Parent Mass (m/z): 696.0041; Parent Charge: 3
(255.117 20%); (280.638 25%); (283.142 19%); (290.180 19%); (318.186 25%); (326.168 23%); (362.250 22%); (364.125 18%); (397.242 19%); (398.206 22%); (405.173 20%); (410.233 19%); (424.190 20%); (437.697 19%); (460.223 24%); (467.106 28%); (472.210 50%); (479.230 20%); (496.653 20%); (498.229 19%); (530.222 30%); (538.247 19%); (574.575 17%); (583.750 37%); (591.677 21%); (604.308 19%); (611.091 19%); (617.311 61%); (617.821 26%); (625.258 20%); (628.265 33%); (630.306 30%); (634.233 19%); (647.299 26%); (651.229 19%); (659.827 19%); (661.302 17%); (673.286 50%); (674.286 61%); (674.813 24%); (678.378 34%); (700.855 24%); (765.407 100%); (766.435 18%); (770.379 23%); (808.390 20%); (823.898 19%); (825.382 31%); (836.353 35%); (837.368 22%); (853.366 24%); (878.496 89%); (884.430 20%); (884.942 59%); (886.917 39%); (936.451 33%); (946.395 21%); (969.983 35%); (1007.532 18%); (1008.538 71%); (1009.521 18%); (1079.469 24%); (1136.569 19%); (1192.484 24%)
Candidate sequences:
1) GENK[Carbamyl]AFYPEEISSMVLTK	very low, 35%
Explained peaks:
- 678.378: y6
- 765.407: y7
- 878.496: y8
- 1007.532: y9
- 1136.569: y10
- 617.311: y11++
- 472.210: b4
- 853.366: b7
- 1079.469: b9
- 661.302: b11++
- 884.942: y15-NH3++
- 673.286: b6-NH3
- 836.353: b7-NH3
- 825.382: a7
- 405.173: internal SSMV

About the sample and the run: Enzymatic digestion was performed using trypsin. The spectra were recorded on timsTOF Pro.